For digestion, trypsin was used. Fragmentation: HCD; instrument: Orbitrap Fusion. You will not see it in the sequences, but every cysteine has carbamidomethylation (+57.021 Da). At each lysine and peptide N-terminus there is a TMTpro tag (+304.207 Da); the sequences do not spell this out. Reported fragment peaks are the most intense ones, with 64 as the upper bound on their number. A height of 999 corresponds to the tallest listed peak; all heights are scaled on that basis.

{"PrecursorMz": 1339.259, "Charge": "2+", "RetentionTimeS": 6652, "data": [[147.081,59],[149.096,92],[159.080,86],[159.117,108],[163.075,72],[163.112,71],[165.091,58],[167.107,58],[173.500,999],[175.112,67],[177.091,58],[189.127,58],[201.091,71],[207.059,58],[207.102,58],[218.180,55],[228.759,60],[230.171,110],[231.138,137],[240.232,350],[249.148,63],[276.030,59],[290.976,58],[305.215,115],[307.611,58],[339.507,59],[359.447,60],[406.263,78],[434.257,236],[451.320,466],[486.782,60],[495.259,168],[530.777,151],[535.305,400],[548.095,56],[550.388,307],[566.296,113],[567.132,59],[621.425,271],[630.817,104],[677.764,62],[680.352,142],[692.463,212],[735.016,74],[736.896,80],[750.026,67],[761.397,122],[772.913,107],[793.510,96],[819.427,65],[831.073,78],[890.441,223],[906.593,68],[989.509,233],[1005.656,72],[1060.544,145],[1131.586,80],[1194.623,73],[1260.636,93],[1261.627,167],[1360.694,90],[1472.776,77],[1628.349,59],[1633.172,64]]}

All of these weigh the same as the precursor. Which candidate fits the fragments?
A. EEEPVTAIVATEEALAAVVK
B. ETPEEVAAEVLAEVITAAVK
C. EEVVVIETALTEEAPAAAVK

Pick B, ETPEEVAAEVLAEVITAAVK. Totals of matched b and y ions: 5 for A, 16 for B and 5 for C.

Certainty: high
Annotation: 451.32 = y1, 535.31 = b2, 550.39 = y2, 621.43 = y3, 434.26 = b1, 989.51 = b6, 890.44 = b5, 692.46 = y4, 1060.54 = b7, 761.40 = b4, 305.22 = whole tag, 793.51 = y5, 1260.64 = b9, 1131.59 = b8, 406.26 = a1, 1472.78 = b11, 1005.66 = y7, 906.59 = y6